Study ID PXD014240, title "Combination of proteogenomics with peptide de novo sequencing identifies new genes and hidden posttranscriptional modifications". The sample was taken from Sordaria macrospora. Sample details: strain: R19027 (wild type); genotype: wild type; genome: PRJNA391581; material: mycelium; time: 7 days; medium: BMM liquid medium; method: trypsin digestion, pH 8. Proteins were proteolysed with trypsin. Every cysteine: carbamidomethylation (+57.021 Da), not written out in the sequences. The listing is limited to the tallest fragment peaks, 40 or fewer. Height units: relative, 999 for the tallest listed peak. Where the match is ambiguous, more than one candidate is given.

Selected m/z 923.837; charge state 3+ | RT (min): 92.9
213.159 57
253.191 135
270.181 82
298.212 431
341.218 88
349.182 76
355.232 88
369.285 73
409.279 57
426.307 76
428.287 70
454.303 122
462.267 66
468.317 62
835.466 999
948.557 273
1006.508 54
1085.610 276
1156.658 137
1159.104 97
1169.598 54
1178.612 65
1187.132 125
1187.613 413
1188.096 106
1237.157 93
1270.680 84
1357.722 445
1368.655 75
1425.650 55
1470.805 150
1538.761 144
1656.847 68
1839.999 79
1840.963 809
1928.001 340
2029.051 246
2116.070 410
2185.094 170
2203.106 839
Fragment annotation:
y3 349.182
y4 462.267
y7 835.466
y8 948.557
y9 1085.610
y10 1156.658
y11 1270.680
y12 1357.722
y13 1470.805
y16 1840.963
y17 1928.001
y18 2029.051
y19 2116.070
y20 2203.106
b3 298.212
b5 454.303
y18-NH3²⁺ 1006.508
y20-H2O 2185.094
y22-NH3²⁺ 1178.612
a5 426.307
LV internal 213.159
LVG internal 270.181
ALVG internal 341.218
Peptide matches: {"LALVGLSSTSPSWLSNAHLPYLLSSR": "very strong, 99%"}
Modifications: none
Theoretical neutral mass: 2768.4861 Da
Bond coverage: 16 of 25
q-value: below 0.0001
Protein match: Gfo/Idh/MocA-like oxidoreductase N-terminal domain-containing protein (SMACR_03899, A0A8S8ZQ12)
Organism: Sordaria macrospora
Stretches of unproven order: L1-L3, V4-G5, P11-W13, P20-L22, S24-R26